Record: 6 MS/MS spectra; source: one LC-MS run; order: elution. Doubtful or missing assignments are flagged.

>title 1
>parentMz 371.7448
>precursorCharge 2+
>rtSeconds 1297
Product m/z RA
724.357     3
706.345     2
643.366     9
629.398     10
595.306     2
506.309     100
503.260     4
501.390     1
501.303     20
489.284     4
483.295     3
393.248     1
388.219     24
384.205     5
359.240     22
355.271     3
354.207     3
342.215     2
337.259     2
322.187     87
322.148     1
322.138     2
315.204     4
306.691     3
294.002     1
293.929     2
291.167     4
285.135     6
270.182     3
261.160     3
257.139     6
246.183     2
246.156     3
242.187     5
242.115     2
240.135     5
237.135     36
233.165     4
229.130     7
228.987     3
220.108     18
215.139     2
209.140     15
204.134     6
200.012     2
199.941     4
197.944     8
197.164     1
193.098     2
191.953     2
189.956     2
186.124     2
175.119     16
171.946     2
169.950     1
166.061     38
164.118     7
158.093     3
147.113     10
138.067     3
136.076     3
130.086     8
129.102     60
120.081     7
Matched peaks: y1 +K 147.113 | y2 +G 204.134 | y3 +S 291.167 | y4 +P 388.219 | y5 +L 501.303 | y6 +K 629.398 | y6^2 315.204 | b2 +IK 242.187 | b3 +L 355.271 | b5^2 +PS 270.182 | y1-18 129.102 | y1-17 130.086 | y2-18 186.124 | y5-18 483.295 | y6-17^2 306.691 | b3-18 337.259
Possible peptides: {"IKLPSGK": 0.95}
Molecular formula: C34H63N9O9
Error: +0.2 ppm
Backbone bonds with an ion: 6 of 6
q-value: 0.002

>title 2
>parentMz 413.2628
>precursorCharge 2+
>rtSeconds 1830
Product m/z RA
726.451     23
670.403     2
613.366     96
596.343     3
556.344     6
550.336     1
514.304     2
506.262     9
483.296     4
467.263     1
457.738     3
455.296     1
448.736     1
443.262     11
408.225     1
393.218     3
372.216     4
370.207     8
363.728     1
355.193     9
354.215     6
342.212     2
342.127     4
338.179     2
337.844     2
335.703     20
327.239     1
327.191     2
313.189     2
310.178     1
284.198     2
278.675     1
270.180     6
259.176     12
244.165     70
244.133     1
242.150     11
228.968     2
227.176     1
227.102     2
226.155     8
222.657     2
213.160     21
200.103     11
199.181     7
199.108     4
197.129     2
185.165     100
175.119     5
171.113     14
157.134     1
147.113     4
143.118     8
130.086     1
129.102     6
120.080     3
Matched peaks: y1 +K 147.113 | y2 +P 244.165 | y4 +AQ 443.262 | y5 +L 556.344 | y5^2 278.675 | y6 +G 613.366 | y7 +L 726.451 | y7^2 363.728 | b2 +VL 213.160 | b3 +G 270.180 | y1-18 129.102 | y1-17 130.086 | y2-18 226.155 | y3-18 354.215 | y3-17 355.193 | y6-17 596.343 | a2 185.165 | int(LG-28) 143.118 | int(LG) 171.113 | int(AQ) 200.103 | int(GLA) 242.150 | int(LGL) 284.198 | int(LAQ) 313.189 | int(GLAQ) 370.207
Possible peptides: {"VLGLAQPK": 0.90}
Molecular formula: C38H68N10O10
Error: -1.1 ppm
Backbone bonds with an ion: 6 of 7
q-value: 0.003

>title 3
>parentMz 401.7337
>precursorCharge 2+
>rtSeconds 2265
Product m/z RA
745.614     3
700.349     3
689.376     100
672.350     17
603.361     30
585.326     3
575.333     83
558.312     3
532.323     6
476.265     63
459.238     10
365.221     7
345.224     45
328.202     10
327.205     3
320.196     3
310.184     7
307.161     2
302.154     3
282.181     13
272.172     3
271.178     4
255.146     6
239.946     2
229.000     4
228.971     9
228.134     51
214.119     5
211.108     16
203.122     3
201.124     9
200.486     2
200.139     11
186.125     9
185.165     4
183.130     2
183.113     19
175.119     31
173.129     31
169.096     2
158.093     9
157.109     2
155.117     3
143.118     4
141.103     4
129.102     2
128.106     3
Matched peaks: y1 +R 175.119 | y3 +GL 345.224 | y4 +M 476.265 | y5 +V 575.333 | y6 +N 689.376 | b2 +IN 228.134 | b3 +V 327.205 | y1-18 157.109 | y1-17 158.093 | y2-17 271.178 | y3-17 328.202 | y4-17 459.238 | y5-17 558.312 | y6-17 672.350 | b2-17 211.108 | a2 200.139 | int(NV-28) 186.125 | int(NV) 214.119 | int(MGL) 302.154
Possible peptides: {"INVMGLR": 0.90}
Molecular formula: C34H63N11O9S
Error: -0.3 ppm
Backbone bonds with an ion: 5 of 6
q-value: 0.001

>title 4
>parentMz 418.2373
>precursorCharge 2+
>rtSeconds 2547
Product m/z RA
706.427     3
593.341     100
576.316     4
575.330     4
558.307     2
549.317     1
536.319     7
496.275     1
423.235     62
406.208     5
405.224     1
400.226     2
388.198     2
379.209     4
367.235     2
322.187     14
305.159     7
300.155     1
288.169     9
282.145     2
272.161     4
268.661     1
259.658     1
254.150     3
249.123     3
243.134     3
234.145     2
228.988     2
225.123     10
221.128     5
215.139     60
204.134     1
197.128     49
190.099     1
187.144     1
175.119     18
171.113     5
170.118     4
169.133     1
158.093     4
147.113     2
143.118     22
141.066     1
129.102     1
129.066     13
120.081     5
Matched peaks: y1 +R 175.119 | y2 +F 322.187 | y3 +T 423.235 | y4 +L 536.319 | y4^2 268.661 | y5 +G 593.341 | y6 +I 706.427 | b2 +EI 243.134 | b3 +G 300.155 | y1-17 158.093 | y2-17 305.159 | y3-18 405.224 | y3-17 406.208 | y4-18^2 259.658 | y5-18 575.330 | y5-17 576.316 | y5-18^2 288.169 | b2-18 225.123 | b3-18 282.145 | b5-18 496.275 | a2 215.139 | a3 272.161 | int(IG-28) 143.118 | int(IG) 171.113 | int(TF-28) 221.128 | int(TF) 249.123 | imm F 120.081
Possible peptides: {"EIGLTFR": 0.98}
Molecular formula: C38H62N10O11
Error: +0.1 ppm
Backbone bonds with an ion: 6 of 6
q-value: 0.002

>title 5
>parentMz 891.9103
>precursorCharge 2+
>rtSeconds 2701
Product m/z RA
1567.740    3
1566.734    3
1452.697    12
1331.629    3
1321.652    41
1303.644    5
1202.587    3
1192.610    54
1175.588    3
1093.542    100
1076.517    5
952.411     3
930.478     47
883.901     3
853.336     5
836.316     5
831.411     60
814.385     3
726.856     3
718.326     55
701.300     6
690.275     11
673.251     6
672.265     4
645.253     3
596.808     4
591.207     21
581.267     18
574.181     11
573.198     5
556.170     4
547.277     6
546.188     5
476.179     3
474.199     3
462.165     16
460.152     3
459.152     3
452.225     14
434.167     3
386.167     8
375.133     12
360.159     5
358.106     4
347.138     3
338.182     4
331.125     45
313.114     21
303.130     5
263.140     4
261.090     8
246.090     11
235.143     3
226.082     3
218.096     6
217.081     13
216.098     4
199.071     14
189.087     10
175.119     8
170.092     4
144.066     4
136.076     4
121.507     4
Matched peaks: none
Possible peptides: unidentified

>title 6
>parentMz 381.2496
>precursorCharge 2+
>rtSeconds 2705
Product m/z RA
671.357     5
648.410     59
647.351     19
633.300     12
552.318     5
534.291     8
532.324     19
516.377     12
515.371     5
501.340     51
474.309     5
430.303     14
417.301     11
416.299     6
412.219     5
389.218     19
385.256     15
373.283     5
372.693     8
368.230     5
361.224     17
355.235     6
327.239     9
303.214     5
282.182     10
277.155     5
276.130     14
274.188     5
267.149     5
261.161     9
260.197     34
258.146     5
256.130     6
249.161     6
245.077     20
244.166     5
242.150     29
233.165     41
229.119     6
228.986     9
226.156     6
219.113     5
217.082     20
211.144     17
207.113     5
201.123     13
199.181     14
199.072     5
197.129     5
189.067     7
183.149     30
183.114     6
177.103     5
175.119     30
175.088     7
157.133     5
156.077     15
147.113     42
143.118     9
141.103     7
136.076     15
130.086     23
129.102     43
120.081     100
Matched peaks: y1 +K 147.113 | y2 +I 260.197 | y3 +L 373.283 | y4 +G 430.303 | y5 +A 501.340 | y6 +F 648.410 | b2 +IF 261.161 | b4 +AG 389.218 | y1-18 129.102 | y1-17 130.086 | a2 233.165 | a4 361.224 | int(FA) 219.113 | int(AGL) 242.150 | int(AGLI) 355.235 | imm F 120.081
Possible peptides: {"IFAGLIK": 0.95}
Molecular formula: C38H64N8O8
Error: -0.1 ppm
Backbone bonds with an ion: 6 of 6
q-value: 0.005

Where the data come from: Experimental condition: organism: Metallosphaera javensis; material: whole cells; treatment: none (host monoculture). enzyme=trypsin. Instrument: Orbitrap Exploris 480; fragmentation: HCD.